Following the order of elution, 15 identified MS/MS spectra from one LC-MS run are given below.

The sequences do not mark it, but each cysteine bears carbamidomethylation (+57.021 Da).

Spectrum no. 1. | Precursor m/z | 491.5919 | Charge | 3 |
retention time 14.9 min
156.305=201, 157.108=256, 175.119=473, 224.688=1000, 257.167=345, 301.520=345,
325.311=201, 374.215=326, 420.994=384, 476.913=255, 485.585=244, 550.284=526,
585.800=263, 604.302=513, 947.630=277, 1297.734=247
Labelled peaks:
| m/z | ion |
|---|---|
| 157.108 | b2++ |
| 175.119 | y1 |
| 374.215 | y3 |
| 485.585 | p-H2O+++ |
| 550.284 | b9++ |
| 585.800 | b10++ |
| 604.302 | y5 |
Candidate: RRVEEAQTEAQR
P(correct): 0.90
Neutral mass: 1471.754 Da

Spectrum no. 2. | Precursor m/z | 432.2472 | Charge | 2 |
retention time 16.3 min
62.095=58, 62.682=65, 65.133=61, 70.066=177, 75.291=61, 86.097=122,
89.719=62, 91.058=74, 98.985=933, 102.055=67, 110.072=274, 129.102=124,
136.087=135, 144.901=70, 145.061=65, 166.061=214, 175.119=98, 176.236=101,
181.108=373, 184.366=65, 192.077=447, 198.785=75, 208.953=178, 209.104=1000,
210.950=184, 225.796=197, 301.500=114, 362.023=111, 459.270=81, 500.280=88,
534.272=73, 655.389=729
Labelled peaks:
| m/z | ion |
|---|---|
| 70.066 | P immonium |
| 110.072 | H immonium |
| 175.119 | y1 |
| 181.108 | a2 |
| 209.104 | b2 |
| 459.270 | y4 |
| 655.389 | y6 |
Candidate: AHPVVNAR
P(correct): 0.90
Neutral mass: 862.480 Da

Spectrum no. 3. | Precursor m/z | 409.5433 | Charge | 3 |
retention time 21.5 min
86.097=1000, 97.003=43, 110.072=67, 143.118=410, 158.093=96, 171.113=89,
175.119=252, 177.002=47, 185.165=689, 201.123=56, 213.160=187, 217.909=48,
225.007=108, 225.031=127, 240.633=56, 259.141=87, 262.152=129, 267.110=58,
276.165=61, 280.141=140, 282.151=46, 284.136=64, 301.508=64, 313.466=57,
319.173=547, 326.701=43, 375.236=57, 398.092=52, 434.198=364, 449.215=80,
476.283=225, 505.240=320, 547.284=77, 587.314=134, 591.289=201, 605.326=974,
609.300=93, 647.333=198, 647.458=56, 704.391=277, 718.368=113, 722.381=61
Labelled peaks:
| m/z | ion |
|---|---|
| 86.097 | L/I immonium |
| 110.072 | H immonium |
| 158.093 | y1-NH3 |
| 175.119 | y1 |
| 201.123 | int(VT) |
| 262.152 | y2 |
| 267.110 | int(HE) |
| 280.141 | b3 |
| 319.173 | y3 |
| 434.198 | y4 |
| 505.240 | y5 |
| 591.289 | b6-H2O |
| 609.300 | b6 |
| 722.381 | b7 |
Candidate: AAHEVTLADGSR
P(correct): 0.99
Neutral mass: 1225.608 Da
Likely co-fragmented peptide: IVETVTR (2+, m/z 409.24): b2 213.160, y2 276.165, y3 375.236, y4 476.283, y5 605.326, y6 704.391

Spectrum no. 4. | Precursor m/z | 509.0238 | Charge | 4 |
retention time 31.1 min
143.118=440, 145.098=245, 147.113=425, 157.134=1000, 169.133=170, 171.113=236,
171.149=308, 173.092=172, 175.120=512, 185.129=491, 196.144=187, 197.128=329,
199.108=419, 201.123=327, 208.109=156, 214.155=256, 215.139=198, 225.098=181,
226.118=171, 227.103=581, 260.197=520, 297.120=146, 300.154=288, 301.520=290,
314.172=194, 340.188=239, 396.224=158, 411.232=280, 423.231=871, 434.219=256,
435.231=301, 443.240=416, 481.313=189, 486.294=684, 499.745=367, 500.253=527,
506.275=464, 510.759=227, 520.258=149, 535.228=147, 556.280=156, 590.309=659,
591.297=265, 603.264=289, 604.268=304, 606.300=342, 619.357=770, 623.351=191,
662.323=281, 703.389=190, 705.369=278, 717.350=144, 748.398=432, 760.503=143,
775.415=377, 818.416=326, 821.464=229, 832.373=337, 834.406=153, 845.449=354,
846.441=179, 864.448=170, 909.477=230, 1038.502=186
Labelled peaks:
| m/z | ion |
|---|---|
| 147.113 | y1 |
| 171.149 | a2 |
| 260.197 | y2 |
| 423.231 | b4 |
| 486.294 | y4 |
| 510.759 | y10-H2O++ |
| 623.351 | b6 |
| 864.448 | b9-H2O |
| 909.477 | y9 |
Candidate: VVSHISSTAIEGGTAHPELK
P(correct): 0.90
Neutral mass: 2032.066 Da

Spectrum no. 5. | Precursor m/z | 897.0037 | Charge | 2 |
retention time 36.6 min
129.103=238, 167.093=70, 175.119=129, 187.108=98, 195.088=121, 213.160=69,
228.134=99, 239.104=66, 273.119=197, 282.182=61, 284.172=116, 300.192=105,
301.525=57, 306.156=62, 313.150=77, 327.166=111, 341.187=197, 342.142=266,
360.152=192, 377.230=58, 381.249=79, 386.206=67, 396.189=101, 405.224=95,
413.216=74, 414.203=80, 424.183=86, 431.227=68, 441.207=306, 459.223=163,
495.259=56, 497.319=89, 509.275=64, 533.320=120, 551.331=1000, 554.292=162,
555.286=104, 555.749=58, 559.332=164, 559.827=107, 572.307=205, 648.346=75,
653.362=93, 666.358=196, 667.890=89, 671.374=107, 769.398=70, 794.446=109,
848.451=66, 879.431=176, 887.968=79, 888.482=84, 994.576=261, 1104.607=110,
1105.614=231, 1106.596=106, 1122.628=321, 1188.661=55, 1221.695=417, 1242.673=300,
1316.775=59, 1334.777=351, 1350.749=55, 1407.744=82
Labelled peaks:
| m/z | ion |
|---|---|
| 129.103 | y1-H2O |
| 167.093 | int(GH-CO) |
| 187.108 | int(SV) |
| 195.088 | int(GH) |
| 213.160 | int(VL) |
| 228.134 | int(VQ) |
| 273.119 | b3 |
| 282.182 | int(SVL-H2O) |
| 284.172 | y2 |
| 300.192 | int(SVL) |
| 341.187 | y3 |
| 342.142 | b4-H2O |
| 360.152 | b4 |
| 405.224 | int(PIGH) |
| 431.227 | a5 |
| 441.207 | b5-H2O |
| 459.223 | b5 |
| 551.331 | y5 |
| 554.292 | b6-H2O |
| 555.286 | b6-NH3 |
| 572.307 | b6 |
| 648.346 | y6-H2O |
| 653.362 | b7-H2O |
| 666.358 | y6 |
| 667.890 | y12++ |
| 671.374 | b7 |
| 794.446 | y7 |
| 888.482 | p-NH3++ |
| 994.576 | y9 |
| 1104.607 | y10-H2O |
| 1105.614 | y10-NH3 |
| 1122.628 | y10 |
| 1221.695 | y11 |
| 1242.673 | b12 |
| 1316.775 | y12-H2O |
| 1334.777 | y12 |
Candidate: SGQSVLVQVTKDPIGHK
P(correct): 0.99
Neutral mass: 1791.993 Da

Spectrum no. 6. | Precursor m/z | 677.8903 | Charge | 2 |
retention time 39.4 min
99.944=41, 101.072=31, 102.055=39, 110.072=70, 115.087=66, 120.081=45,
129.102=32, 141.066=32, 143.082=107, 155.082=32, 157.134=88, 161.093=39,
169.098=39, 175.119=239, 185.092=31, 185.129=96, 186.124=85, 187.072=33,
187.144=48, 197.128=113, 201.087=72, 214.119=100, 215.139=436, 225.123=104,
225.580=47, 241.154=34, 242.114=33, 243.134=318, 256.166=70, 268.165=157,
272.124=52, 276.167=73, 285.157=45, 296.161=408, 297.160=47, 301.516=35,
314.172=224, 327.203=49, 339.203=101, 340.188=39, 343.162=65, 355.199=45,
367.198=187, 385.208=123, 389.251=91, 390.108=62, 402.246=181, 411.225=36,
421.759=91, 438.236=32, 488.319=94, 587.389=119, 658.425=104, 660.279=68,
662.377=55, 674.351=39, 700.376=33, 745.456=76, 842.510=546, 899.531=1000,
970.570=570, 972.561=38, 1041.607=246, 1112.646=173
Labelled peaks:
| m/z | ion |
|---|---|
| 102.055 | a1 |
| 115.087 | int(AA-CO) |
| 143.082 | int(AA) |
| 155.082 | int(GP) |
| 157.134 | int(LA-CO) |
| 175.119 | y1 |
| 185.092 | int(PS) |
| 185.129 | int(LA) |
| 214.119 | int(AAA) |
| 215.139 | a2 |
| 225.123 | b2-H2O |
| 242.114 | int(GPS) |
| 243.134 | b2 |
| 256.166 | int(LAA) |
| 276.167 | y2 |
| 296.161 | b3-H2O |
| 314.172 | b3 |
| 327.203 | int(LAAA) |
| 355.199 | int(PSAV) |
| 367.198 | b4-H2O |
| 385.208 | b4 |
| 389.251 | y3 |
| 421.759 | y8++ |
| 438.236 | b5-H2O |
| 488.319 | y4 |
| 587.389 | y5 |
| 658.425 | y6 |
| 745.456 | y7 |
| 842.510 | y8 |
| 899.531 | y9 |
| 970.570 | y10 |
| 1041.607 | y11 |
| 1112.646 | y12 |
Candidate: ELAAAGPSAVVITR
P(correct): 0.99
Neutral mass: 1353.766 Da

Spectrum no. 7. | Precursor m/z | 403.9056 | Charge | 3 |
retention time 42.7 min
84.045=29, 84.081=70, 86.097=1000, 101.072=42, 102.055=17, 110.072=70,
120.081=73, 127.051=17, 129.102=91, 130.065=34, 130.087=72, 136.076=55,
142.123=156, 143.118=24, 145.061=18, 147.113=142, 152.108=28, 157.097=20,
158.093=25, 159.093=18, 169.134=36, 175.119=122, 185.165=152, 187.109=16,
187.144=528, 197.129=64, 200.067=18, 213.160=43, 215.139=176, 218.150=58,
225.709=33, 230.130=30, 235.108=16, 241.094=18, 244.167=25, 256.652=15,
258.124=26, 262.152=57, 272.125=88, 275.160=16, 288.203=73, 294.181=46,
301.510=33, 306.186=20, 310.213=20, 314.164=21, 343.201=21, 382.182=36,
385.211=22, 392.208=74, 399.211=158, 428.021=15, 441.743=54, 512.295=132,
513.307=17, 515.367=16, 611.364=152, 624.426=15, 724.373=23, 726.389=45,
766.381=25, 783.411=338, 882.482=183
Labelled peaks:
| m/z | ion |
|---|---|
| 86.097 | L/I immonium |
| 110.072 | H immonium |
| 129.102 | int(VG-CO) |
| 157.097 | int(VG) |
| 158.093 | y1-NH3 |
| 175.119 | y1 |
| 185.165 | int(IV-CO) |
| 187.144 | a2 |
| 197.129 | b2-H2O |
| 213.160 | int(IV) |
| 215.139 | b2 |
| 256.652 | y4++ |
| 262.152 | y2 |
| 272.125 | int(VGD) |
| 306.186 | y5++ |
| 310.213 | b3-H2O |
| 382.182 | y3-NH3 |
| 385.211 | int(IVGD) |
| 392.208 | y7++ |
| 399.211 | y3 |
| 441.743 | y8++ |
| 512.295 | y4 |
| 611.364 | y5 |
| 726.389 | y6 |
| 766.381 | y7-NH3 |
| 783.411 | y7 |
| 882.482 | y8 |
Candidate: ITIVGDVLHSR
P(correct): 0.99
Neutral mass: 1208.695 Da

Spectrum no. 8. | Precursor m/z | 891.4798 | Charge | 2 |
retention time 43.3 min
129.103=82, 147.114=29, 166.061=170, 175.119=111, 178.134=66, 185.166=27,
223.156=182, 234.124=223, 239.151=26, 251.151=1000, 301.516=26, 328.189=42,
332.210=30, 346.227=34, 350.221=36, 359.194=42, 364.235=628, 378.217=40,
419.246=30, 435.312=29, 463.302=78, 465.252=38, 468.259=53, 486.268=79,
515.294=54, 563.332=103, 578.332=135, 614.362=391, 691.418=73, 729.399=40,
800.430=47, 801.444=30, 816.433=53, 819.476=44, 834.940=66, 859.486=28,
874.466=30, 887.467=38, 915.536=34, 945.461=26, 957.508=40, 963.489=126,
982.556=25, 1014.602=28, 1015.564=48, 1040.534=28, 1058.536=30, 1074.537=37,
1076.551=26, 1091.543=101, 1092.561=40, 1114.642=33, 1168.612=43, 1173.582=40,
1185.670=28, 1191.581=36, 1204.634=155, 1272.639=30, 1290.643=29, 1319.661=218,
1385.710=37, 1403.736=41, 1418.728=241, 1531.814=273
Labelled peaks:
| m/z | ion |
|---|---|
| 129.103 | y1-H2O |
| 147.114 | y1 |
| 223.156 | a2 |
| 251.151 | b2 |
| 328.189 | int(LVD) |
| 346.227 | b3-H2O |
| 350.221 | int(HLV) |
| 359.194 | y3 |
| 364.235 | b3 |
| 435.312 | a4 |
| 463.302 | b4 |
| 468.259 | int(DVRP) |
| 515.294 | y4 |
| 578.332 | b5 |
| 614.362 | y5 |
| 691.418 | b6 |
| 729.399 | y6 |
| 800.430 | y7 |
| 819.476 | b7 |
| 834.940 | y14++ |
| 963.489 | y8 |
| 1074.537 | y9-NH3 |
| 1091.543 | y9 |
| 1168.612 | b10 |
| 1204.634 | y10 |
| 1319.661 | y11 |
| 1418.728 | y12 |
| 1531.814 | y13 |
Candidate: LHLVDLQYADVRPDK
P(correct): 0.99
Neutral mass: 1780.945 Da

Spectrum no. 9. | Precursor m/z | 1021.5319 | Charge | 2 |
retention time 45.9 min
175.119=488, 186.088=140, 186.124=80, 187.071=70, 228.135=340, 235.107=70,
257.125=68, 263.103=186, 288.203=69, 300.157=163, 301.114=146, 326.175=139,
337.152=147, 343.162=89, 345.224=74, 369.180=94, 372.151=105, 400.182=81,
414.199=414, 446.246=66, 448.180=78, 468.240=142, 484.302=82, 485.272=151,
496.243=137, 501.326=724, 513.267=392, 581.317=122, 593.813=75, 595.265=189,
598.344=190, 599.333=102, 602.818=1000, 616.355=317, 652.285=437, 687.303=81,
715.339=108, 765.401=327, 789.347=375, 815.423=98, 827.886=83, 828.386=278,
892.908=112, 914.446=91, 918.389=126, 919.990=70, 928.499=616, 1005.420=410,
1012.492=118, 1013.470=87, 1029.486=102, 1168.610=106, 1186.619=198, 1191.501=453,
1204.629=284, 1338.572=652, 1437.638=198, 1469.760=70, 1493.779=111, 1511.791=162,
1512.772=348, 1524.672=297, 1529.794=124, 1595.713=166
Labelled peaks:
| m/z | ion |
|---|---|
| 175.119 | y1 |
| 187.071 | b2 |
| 228.135 | int(LN) |
| 288.203 | y2 |
| 300.157 | b3 |
| 343.162 | int(DLN) |
| 414.199 | b4 |
| 484.302 | y4-NH3 |
| 485.272 | a5 |
| 496.243 | b5-NH3 |
| 501.326 | y4 |
| 513.267 | b5 |
| 593.813 | y11-H2O++ |
| 598.344 | y5-H2O |
| 599.333 | y5-NH3 |
| 602.818 | y11++ |
| 616.355 | y5 |
| 765.401 | y14++ |
| 919.990 | y17-NH3++ |
| 928.499 | y17++ |
| 1186.619 | y11-H2O |
| 1204.629 | y11 |
| 1511.791 | y14-H2O |
| 1512.772 | y14-NH3 |
| 1529.794 | y14 |
Candidate: ADLNVPLDGTTITDDGRIR
P(correct): 0.99
Neutral mass: 2041.049 Da
Likely co-fragmented peptide: FDGQASVFWSEHGPCYR (2+, m/z 1021.95): b2 263.103, b4 448.180, y4 595.265, y5 652.285, y6 789.347, y7 918.389, y8 1005.420, y9 1191.501, y10 1338.572, y11 1437.638, y12 1524.672, y13 1595.713

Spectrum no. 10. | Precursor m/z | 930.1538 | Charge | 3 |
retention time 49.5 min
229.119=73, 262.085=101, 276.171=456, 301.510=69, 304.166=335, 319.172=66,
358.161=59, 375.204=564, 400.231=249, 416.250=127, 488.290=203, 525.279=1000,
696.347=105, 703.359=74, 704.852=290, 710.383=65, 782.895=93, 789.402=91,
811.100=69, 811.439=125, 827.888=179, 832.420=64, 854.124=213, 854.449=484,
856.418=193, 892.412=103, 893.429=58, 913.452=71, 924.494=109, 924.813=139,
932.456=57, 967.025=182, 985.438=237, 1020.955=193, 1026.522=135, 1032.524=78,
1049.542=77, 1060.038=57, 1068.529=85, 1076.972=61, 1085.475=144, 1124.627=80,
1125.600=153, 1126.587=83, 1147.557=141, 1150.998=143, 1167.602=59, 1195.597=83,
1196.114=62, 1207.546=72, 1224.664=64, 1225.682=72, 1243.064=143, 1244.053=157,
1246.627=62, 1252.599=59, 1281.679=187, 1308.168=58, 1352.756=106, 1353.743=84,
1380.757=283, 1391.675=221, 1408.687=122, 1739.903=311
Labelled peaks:
| m/z | ion |
|---|---|
| 229.119 | b2 |
| 358.161 | b3 |
| 400.231 | y4 |
| 525.279 | y10++ |
| 696.347 | y13-NH3++ |
| 704.852 | y13++ |
| 782.895 | y15++ |
| 789.402 | y7-NH3 |
| 811.100 | y24+++ |
| 811.439 | y24+++ 13C |
| 832.420 | y16++ |
| 856.418 | b8 |
| 967.025 | y19++ |
| 1026.522 | b10 |
| 1032.524 | y10-NH3 |
| 1049.542 | y10 |
| 1060.038 | y21++ |
| 1125.600 | b11 |
| 1147.557 | y11-NH3 |
| 1224.664 | b12 |
| 1281.679 | b13 |
| 1352.756 | a14 |
| 1380.757 | b14 |
| 1391.675 | y13-NH3 |
| 1408.687 | y13 |
| 1739.903 | b17 |
Candidate: LDEVGRADVAVVGVPFDSGVSYRPGAR
P(correct): 0.90
Neutral mass: 2787.440 Da

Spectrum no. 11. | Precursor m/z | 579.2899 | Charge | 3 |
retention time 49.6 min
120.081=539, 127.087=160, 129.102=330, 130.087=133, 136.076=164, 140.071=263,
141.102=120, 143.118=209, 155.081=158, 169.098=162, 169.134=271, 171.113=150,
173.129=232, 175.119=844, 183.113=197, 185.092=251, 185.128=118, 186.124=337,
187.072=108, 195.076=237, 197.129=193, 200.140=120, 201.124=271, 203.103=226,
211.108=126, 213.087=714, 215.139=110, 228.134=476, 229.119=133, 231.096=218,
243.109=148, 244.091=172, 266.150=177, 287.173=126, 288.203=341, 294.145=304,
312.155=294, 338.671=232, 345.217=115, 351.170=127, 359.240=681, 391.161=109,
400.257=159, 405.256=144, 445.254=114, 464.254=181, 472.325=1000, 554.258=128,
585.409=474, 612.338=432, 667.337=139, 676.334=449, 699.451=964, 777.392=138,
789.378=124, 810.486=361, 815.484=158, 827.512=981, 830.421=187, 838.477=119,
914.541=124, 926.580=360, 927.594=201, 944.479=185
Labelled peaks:
| m/z | ion |
|---|---|
| 120.081 | F immonium |
| 129.102 | y1-H2O |
| 130.087 | y1-NH3 |
| 186.124 | y2-H2O |
| 200.140 | a2 |
| 211.108 | b2-NH3 |
| 228.134 | b2 |
| 287.173 | y3-CH4SO |
| 338.671 | y6++ |
| 351.170 | y3 |
| 400.257 | y4-CH4SO |
| 464.254 | y4 |
| 612.338 | y6-CH4SO |
| 676.334 | y6 |
| 789.378 | b7 |
Candidate: LNEFDAVVATPDLM(+15.99)GK
P(correct): 0.90
Neutral mass: 1734.848 Da
Likely co-fragmented peptide: ETVQNILALR (2+, m/z 578.84): y1 175.119, b2 231.096, y2 288.203, y3 359.240, y4 472.325, y5 585.409, y6 699.451, y7 827.512, y8 926.580

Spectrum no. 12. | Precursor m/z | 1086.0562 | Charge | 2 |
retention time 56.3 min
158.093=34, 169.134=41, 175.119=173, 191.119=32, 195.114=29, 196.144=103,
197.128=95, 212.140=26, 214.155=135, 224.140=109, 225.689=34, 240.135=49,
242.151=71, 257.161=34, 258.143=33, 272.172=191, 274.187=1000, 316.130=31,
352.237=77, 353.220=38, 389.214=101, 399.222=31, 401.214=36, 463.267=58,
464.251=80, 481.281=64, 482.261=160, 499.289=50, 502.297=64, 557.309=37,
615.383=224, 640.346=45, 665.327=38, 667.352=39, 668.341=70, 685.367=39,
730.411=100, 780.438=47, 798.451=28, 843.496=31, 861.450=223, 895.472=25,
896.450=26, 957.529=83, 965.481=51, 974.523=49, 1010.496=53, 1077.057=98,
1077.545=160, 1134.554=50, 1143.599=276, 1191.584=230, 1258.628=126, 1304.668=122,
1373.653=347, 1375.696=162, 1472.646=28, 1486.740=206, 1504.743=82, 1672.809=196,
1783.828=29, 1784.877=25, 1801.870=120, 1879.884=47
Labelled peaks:
| m/z | ion |
|---|---|
| 158.093 | y1-NH3 |
| 175.119 | y1 |
| 214.155 | a2 |
| 224.140 | b2-H2O |
| 240.135 | int(KE-H2O) |
| 242.151 | b2 |
| 257.161 | y2-NH3 |
| 258.143 | int(KE) |
| 274.187 | y2 |
| 316.130 | int(EW) |
| 352.237 | b3-H2O |
| 353.220 | b3-NH3 |
| 389.214 | y3 |
| 481.281 | b4-H2O |
| 482.261 | b4-NH3 |
| 499.289 | b4 |
| 502.297 | y4 |
| 557.309 | int(LKEW) |
| 615.383 | y5 |
| 667.352 | b5-H2O |
| 668.341 | b5-NH3 |
| 685.367 | b5 |
| 730.411 | y6 |
| 780.438 | b6-H2O |
| 798.451 | b6 |
| 843.496 | y7 |
| 895.472 | b7-H2O |
| 896.450 | b7-NH3 |
| 957.529 | y8 |
| 965.481 | y16++ |
| 1010.496 | b8-H2O |
| 1077.057 | p-H2O++ |
| 1077.545 | p-NH3++ |
| 1143.599 | y10 |
| 1258.628 | y11 |
| 1373.653 | y12 |
| 1486.740 | y13 |
| 1672.809 | y14 |
| 1801.870 | y15 |
Candidate: QLKEWIDDGENIDIIDVR
P(correct): 0.99
Neutral mass: 2170.098 Da

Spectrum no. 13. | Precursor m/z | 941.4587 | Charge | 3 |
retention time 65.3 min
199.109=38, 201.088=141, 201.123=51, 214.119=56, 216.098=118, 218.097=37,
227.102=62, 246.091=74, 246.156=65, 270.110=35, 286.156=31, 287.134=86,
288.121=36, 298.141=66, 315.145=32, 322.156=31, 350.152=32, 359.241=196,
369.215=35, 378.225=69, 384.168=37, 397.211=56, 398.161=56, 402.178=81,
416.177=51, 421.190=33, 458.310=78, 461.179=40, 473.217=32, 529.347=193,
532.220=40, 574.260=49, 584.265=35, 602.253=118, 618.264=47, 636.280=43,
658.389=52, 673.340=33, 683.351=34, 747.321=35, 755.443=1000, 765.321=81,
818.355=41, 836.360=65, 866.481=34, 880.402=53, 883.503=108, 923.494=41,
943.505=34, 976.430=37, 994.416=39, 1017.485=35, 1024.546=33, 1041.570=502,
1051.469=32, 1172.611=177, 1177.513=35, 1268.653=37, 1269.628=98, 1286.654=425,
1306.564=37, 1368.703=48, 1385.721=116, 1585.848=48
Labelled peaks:
| m/z | ion |
|---|---|
| 199.109 | int(PE-CO) |
| 201.088 | b2 |
| 201.123 | int(SL) |
| 214.119 | int(VN) |
| 216.098 | int(SQ) |
| 218.097 | int(NM-CO) |
| 227.102 | int(PE) |
| 246.091 | int(NM) |
| 246.156 | y2 |
| 270.110 | b3-H2O |
| 287.134 | int(TGQ) |
| 288.121 | b3 |
| 298.141 | int(PEA) |
| 315.145 | int(QW) |
| 322.156 | int(WY-CO) |
| 350.152 | int(WY) |
| 359.241 | y3 |
| 378.225 | y7++ |
| 384.168 | int(SQW-H2O) |
| 397.211 | int(PEAV) |
| 402.178 | int(SQW) |
| 416.177 | b4 |
| 421.190 | int(WYA) |
| 458.310 | y4 |
| 529.347 | y5 |
| 574.260 | a5 |
| 602.253 | b5 |
| 658.389 | y6 |
| 755.443 | y7 |
| 765.321 | b6 |
| 818.355 | b7-H2O |
| 836.360 | b7 |
| 866.481 | y8-NH3 |
| 883.503 | y8 |
| 923.494 | y9-NH3 |
| 1024.546 | y10-NH3 |
| 1041.570 | y10 |
| 1172.611 | y11 |
| 1268.653 | y12-H2O |
| 1269.628 | y12-NH3 |
| 1286.654 | y12 |
| 1368.703 | y13-NH3 |
| 1385.721 | y13 |
| 1585.848 | y15 |
Candidate: AESQWYASAGWSLVNMTGQPEAVLAR
P(correct): 0.99
Neutral mass: 2821.354 Da

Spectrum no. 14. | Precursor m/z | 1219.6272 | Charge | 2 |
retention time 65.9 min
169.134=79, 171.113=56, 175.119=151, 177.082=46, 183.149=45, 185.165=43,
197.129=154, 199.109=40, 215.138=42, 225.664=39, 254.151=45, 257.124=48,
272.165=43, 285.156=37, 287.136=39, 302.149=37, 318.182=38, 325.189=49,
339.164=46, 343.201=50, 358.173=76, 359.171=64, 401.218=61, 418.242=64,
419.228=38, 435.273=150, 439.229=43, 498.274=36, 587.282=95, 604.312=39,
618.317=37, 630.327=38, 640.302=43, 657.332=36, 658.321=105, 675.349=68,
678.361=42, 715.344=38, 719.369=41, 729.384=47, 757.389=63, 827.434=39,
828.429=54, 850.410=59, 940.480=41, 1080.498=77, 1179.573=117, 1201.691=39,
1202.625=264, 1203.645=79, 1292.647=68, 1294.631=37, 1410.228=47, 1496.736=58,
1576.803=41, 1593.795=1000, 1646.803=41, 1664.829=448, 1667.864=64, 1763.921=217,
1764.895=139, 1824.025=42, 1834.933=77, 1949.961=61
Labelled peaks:
| m/z | ion |
|---|---|
| 171.113 | int(GI) |
| 175.119 | y1 |
| 197.129 | int(IT-H2O) |
| 215.138 | int(IT) |
| 257.124 | int(ANA) |
| 285.156 | int(NAV) |
| 287.136 | int(TAN) |
| 302.149 | int(PGF) |
| 318.182 | b3 |
| 325.189 | int(VAPG) |
| 358.173 | int(TANA) |
| 401.218 | b4-H2O |
| 418.242 | y4 |
| 419.228 | b4 |
| 587.282 | b6-NH3 |
| 604.312 | b6 |
| 618.317 | y6 |
| 657.332 | b7-H2O |
| 658.321 | b7-NH3 |
| 675.349 | b7 |
| 719.369 | y7 |
| 757.389 | b8-NH3 |
| 827.434 | b9-H2O |
| 828.429 | b9-NH3 |
| 850.410 | y8 |
| 1080.498 | y10 |
| 1179.573 | y11 |
| 1292.647 | y12 |
| 1496.736 | y14 |
| 1593.795 | y15 |
| 1646.803 | y16-H2O |
| 1664.829 | y16 |
| 1763.921 | y17 |
| 1834.933 | y18 |
Candidate: FGITANAVAPGFIVTEMTAETAAR
P(correct): 0.99
Neutral mass: 2437.240 Da

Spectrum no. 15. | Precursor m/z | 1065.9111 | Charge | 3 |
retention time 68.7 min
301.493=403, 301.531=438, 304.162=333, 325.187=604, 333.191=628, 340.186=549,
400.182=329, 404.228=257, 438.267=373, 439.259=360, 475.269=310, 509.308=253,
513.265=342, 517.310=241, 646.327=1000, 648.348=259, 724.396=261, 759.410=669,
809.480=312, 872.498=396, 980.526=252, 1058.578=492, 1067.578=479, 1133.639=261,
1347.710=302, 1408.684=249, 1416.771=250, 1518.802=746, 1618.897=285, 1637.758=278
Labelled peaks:
| m/z | ion |
|---|---|
| 325.187 | int(PNL) |
| 333.191 | y2 |
| 340.186 | int(EPL) |
| 404.228 | y3 |
| 438.267 | int(PNLL) |
| 475.269 | y4 |
| 509.308 | int(PNLLA) |
| 646.327 | y6 |
| 759.410 | y7 |
| 809.480 | b7 |
| 872.498 | y8 |
| 1058.578 | y9 |
| 1133.639 | b10 |
Candidate: IKEPLEVPNLLALQTESFDWLLGNAAWK
P(correct): 0.90
Neutral mass: 3194.711 Da

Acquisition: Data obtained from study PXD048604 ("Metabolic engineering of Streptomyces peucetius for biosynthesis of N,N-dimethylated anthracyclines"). Sampled organism(s): Streptomyces peucetius subsp. caesius. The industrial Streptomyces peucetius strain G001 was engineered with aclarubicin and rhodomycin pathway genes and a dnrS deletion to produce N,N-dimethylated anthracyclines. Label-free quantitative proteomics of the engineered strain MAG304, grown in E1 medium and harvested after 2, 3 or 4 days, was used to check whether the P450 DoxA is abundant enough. Digested with trypsin. Acquisition details: instrument Q Exactive HF, fragmentation HCD.